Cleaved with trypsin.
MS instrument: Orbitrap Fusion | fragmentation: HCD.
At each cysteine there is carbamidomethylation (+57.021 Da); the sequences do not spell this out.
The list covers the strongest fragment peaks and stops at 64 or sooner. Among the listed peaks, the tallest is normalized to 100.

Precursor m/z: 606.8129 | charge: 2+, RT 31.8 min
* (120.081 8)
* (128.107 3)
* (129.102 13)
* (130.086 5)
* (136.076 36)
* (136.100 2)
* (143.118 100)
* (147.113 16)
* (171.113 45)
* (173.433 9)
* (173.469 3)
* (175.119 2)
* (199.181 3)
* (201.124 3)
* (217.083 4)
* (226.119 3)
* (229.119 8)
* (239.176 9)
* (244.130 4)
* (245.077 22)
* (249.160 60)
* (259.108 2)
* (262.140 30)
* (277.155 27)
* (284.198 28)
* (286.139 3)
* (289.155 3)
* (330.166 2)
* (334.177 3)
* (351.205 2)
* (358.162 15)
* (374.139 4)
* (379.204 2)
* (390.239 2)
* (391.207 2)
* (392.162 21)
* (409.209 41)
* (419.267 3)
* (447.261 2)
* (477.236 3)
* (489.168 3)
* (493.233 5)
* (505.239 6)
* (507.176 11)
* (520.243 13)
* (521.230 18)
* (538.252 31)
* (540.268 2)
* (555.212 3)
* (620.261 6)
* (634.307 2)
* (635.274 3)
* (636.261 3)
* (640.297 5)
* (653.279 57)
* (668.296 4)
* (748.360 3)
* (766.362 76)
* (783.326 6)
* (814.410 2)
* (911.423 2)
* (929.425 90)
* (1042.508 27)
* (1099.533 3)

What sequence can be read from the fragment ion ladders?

The neutral mass of the precursor (m/z 606.8129, 2+) is 1211.611 Da.

With water plus a proton (19.018) as the starting point, the y ladder from the C-terminus reads:
y1 147.113: +128.095 = K
y2 262.140: +115.027 = D
y3 409.209: +147.069 = F
y4 538.252: +129.043 = E
y5 653.279: +115.027 = D
y6 766.362: +113.083 = L/I
y7 929.425: +163.063 = Y
y8 1042.508: +113.083 = L/I
Between the last y ion and the whole peptide (MH+): 170.11 = a gap that could be A + V, or G + L/I

b series from the N-terminal end, starting value H+ (1.007):
b2 171.113: +170.106 = a gap that could be A + V, or G + L/I
b3 284.198: +113.085 = L/I
b4 447.261: +163.063 = Y

What the steps support is [gap 170.106]LYLDEFDK; they leave the rest open. Read L as L or I.

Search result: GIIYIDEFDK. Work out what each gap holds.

170.106: GI, 170.106 by calculation
Whole peptide: calculated 1211.607 Da, measured 1211.611.

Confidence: very strong
Identified fragments: 120.081 Imm-F; 129.102 y1-H2O; 130.086 y1-NH3; 136.076 Imm-Y; 143.118 a2; 147.113 y1; 171.113 b2; 201.124 int(ID-CO); 217.083 int(DE-CO); 229.119 int(ID); 244.130 y2-H2O; 245.077 int(DE); 249.160 int(IY-CO); 262.140 y2; 277.155 int(IY); 284.198 b3; 358.162 int(IDE); 390.239 int(IIY); 409.209 y3; 419.267 a4; 447.261 b4; 507.176 int(DEFD); 520.243 y4-H2O; 521.230 y4-NH3; 538.252 y4; 635.274 y5-H2O; 653.279 y5; 766.362 y6; 911.423 y7-H2O; 929.425 y7; 1042.508 y8